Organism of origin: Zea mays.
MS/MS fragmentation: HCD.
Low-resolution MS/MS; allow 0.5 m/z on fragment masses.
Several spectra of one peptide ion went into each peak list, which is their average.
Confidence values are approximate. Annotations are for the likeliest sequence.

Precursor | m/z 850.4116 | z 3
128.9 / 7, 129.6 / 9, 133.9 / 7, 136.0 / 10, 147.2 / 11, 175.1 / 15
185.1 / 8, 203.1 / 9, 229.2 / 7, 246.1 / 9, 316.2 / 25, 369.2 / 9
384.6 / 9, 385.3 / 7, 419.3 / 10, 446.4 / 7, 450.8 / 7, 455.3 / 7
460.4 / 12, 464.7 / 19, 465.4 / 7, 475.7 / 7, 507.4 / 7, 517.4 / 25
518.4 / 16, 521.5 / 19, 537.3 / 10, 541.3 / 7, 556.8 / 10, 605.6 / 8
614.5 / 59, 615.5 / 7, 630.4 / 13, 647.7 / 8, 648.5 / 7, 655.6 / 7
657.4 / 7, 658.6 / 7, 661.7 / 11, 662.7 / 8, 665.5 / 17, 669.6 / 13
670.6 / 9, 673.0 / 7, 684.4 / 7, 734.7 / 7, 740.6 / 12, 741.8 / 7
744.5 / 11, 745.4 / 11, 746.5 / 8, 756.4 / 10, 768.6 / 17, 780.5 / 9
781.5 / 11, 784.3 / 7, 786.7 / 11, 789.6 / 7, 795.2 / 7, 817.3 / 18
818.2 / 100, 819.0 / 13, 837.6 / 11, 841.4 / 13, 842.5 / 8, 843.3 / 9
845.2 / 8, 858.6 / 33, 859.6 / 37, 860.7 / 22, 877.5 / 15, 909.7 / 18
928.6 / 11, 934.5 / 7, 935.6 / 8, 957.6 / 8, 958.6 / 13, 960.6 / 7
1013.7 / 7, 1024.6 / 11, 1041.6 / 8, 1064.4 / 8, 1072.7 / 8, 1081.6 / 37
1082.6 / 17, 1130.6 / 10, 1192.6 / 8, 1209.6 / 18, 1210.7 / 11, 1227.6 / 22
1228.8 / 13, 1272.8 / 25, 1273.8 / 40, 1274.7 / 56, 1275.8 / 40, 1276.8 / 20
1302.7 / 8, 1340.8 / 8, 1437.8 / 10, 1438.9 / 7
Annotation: 147.2 y1, 537.3 y4, 665.5 y5, 780.5 y6, 455.3 y7++, 1024.6 y8, 1081.6 y9, 1209.6 y10, 1437.8 y12, 669.6 b5, 768.6 b6, 928.6 b7, 1041.6 b8, 521.5 b8++, 556.8 b9++, 1227.6 b10, 614.5 b10++, 1340.8 b11, 648.5 y5-NH3, 1192.6 y10-NH3, 136.0 imm Y, 1082.6 y9 M+1, 1210.7 y10 M+1, 1228.8 b10 M+1, 1438.9 y12 M+1
Peptide candidates: {"HRVFEVC[Carbamidomethyl]LADLQGDEDQAYRK": 0.99}